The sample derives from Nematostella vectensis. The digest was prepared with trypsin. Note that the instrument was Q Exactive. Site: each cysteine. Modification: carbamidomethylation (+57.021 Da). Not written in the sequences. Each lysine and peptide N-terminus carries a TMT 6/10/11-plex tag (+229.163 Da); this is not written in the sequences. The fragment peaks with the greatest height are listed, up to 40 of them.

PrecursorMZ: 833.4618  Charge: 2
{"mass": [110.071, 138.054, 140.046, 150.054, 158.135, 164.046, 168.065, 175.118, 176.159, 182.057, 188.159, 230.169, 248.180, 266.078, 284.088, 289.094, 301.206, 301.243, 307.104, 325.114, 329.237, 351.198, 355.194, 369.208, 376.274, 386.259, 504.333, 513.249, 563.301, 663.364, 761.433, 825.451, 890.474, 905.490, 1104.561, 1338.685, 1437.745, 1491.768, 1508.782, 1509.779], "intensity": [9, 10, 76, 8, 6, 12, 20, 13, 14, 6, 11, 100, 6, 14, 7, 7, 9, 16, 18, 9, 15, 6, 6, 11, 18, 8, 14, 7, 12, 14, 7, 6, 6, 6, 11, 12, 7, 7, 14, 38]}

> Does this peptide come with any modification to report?
The answer is no.

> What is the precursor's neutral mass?
Computed: 1664.909 Da. Method: (m/z − 1.00728) × 2.

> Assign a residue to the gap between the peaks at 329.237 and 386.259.
Peak-to-peak difference 57.022; matches glycine (G), residue mass 57.021.

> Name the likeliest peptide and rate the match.
VGYNIEQEQK [0.99]

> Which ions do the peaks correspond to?
- 376.274: y1
- 504.333: y2
- 761.433: y4
- 890.474: y5
- 329.237: b1
- 386.259: b2
- 663.364: b4
- 905.490: b6
- 301.243: a1
- 230.169: intact tag

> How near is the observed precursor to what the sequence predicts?
The expected m/z is 833.4642, making the error -2.9 ppm.